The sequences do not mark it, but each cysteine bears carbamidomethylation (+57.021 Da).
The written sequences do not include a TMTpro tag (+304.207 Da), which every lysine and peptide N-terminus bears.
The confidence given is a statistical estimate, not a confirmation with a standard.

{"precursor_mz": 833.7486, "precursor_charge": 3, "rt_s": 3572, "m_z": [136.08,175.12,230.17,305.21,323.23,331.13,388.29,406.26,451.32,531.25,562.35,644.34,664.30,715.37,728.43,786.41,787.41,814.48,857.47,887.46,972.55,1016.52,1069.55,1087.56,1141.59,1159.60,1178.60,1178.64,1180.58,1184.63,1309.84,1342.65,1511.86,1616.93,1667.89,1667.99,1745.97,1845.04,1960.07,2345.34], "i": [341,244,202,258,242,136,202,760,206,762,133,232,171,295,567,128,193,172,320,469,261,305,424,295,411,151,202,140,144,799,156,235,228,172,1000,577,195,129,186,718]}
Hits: {"TPPQEETAYYQTAALPGSDR": 0.99}
Modifications: only the fixed ones; Calculated mass: 2498.2250 Da; Protein: Ubiquitin carboxyl-terminal hydrolase 25 (Usp25, A0A8I5ZPF8); Residues: 61-80; Organism: Rattus norvegicus; Stretches of unproven order: P2-Q4, E6-T7, A8-Q11, P16-D19
Ion assignments:
136.08 → imm(Y)
175.12 → y1
305.21 → cleaved tag
406.26 → b1
531.25 → y5
644.34 → y6
715.37 → y7
728.43 → b4
786.41 → y8
857.47 → b5
887.46 → y9
1069.55 → b7-H2O
1087.56 → b7

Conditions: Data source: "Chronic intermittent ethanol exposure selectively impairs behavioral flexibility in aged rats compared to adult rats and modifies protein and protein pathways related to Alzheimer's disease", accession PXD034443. The biological source of the sample is Rattus norvegicus. Experimental condition: material: hippocampus; time: young adult (8 weeks old at start); tmt mix: ethanol gavage and water gavage rats; fraction: 13. Proteolysis was carried out with trypsin. The mass spectrometer was Q Exactive HF.